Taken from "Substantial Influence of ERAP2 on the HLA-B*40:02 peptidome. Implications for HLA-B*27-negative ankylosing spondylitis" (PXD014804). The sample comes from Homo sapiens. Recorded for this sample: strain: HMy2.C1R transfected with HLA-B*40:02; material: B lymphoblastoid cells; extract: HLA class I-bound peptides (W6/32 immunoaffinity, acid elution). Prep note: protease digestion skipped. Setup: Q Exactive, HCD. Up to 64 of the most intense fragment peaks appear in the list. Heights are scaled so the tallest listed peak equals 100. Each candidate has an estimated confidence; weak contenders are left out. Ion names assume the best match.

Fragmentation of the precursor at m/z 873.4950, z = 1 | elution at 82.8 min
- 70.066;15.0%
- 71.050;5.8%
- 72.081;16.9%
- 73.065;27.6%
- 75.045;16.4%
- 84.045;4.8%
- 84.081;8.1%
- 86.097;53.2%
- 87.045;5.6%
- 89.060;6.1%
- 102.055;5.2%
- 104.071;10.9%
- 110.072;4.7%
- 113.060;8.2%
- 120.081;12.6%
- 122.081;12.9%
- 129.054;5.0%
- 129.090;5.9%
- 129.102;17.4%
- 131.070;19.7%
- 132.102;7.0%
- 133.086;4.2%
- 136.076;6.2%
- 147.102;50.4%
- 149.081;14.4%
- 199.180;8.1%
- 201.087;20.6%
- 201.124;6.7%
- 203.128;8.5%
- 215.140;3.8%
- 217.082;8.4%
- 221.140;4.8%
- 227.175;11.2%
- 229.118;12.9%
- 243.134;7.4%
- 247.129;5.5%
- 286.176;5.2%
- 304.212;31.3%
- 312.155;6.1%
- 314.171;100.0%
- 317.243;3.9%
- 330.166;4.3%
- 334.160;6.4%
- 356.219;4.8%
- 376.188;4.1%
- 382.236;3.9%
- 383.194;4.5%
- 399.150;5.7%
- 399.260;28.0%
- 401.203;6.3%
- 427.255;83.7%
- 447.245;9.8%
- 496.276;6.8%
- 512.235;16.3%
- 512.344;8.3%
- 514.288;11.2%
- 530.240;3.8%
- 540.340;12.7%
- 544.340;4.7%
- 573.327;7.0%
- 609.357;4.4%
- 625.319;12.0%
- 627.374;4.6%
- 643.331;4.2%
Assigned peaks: 247.129 is y2; 334.160 is y3; 447.245 is y4; 201.087 is b2; 314.171 is b3; 427.255 is b4; 540.340 is b5; 627.374 is b6; 229.118 is y2-H2O; 609.357 is b6-H2O; 286.176 is a3; 399.260 is a4; 512.344 is a5; 312.155 is internal ISE-H2O; 330.166 is internal ISE; 356.219 is internal ELI; 72.081 is immonium V; 84.045 is immonium E-H2O; 86.097 is immonium L/I; 102.055 is immonium E
Possible peptides:
  AELIISEV (more likely than not)
  LEAIISLD (less likely)
The evidence is split between these peptides.